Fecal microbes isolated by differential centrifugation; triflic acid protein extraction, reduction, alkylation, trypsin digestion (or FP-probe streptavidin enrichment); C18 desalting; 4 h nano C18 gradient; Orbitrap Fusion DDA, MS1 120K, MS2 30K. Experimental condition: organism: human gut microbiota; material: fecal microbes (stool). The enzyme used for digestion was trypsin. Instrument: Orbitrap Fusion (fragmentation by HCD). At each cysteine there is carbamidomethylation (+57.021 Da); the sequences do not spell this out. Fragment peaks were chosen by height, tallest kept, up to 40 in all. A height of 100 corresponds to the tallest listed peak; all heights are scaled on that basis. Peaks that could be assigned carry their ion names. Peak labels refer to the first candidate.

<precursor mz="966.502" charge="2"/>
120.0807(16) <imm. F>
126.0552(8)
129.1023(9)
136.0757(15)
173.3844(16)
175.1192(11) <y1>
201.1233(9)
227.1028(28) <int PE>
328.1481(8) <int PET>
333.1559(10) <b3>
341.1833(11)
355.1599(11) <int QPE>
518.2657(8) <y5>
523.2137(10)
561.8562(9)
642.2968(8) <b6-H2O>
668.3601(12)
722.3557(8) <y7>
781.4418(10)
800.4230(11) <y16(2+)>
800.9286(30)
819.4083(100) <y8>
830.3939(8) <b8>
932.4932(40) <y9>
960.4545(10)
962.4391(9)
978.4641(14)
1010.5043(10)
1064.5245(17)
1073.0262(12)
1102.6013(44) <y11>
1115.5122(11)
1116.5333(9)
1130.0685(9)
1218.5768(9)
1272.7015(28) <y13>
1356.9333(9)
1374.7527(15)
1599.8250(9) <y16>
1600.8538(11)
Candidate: FGQPETGLGILPGFGGTQR
Probability correct: 0.90
PTMs: none
Molecular formula: C87H134N24O26
Measured neutral mass: 1930.989 Da